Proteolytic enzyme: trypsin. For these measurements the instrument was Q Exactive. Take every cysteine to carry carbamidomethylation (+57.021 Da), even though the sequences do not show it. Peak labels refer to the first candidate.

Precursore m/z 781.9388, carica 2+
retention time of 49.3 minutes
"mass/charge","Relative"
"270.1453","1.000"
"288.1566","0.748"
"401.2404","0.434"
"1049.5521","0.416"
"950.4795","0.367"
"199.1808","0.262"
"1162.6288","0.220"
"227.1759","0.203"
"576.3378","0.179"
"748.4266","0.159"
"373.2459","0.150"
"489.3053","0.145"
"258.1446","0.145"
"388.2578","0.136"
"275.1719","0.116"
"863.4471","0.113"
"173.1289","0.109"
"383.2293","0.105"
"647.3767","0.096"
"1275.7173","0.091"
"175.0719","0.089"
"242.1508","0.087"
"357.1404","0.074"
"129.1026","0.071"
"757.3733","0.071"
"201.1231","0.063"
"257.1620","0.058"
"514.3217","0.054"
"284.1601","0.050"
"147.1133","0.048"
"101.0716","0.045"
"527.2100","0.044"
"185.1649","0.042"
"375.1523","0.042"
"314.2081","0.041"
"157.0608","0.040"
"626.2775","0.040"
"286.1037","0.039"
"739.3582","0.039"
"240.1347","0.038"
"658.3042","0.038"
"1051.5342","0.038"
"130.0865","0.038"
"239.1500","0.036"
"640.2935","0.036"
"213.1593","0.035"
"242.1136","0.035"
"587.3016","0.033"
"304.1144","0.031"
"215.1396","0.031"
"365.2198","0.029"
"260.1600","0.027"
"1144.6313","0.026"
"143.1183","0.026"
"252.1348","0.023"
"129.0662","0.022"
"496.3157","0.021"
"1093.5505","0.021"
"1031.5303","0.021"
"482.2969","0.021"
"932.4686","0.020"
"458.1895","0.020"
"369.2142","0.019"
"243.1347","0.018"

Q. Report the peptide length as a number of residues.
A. The peptide is 15 residues long.

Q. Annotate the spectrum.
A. 147.1133 is y1+ +K; 275.1719 is y2+ +Q; 388.2578 is y3+ +L; 489.3053 is y4+ +T; 576.3378 is y5+ +S; 647.3767 is y6+ +A; 748.4266 is y7+ +T; 863.4471 is y8+ +D; 950.4795 is y9+ +S; 1049.5521 is y10+ +V; 1162.6288 is y11+ +I; 1275.7173 is y12+ +I; 175.0719 is b2+ +SS; 288.1566 is b3+ +I; 401.2404 is b4+ +I; 514.3217 is b5+ +I; 129.1026 is y1-H2O+; 130.0865 is y1-NH3+; 257.1620 is y2-H2O+; 258.1446 is y2-NH3+; 932.4686 is y9-H2O+; 1031.5303 is y10-H2O+; 1144.6313 is y11-H2O+; 157.0608 is b2-H2O+; 270.1453 is b3-H2O+; 383.2293 is b4-H2O+; 496.3157 is b5-H2O+; 260.1600 is a3+; 373.2459 is a4+; 173.1289 is int SI-CO; 185.1649 is int IV-CO; 199.1808 is int II-CO; 201.1231 is int SI; 213.1593 is int IV; 215.1396 is int TL; 227.1759 is int II; 242.1508 is int LQ; 286.1037 is int SDT-H2O; 304.1144 is int SDT; 314.2081 is int SII; 375.1523 is int SDTA; 101.0716 is immonium Q

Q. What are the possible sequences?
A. SSIIIVSDTASTLQK, 99%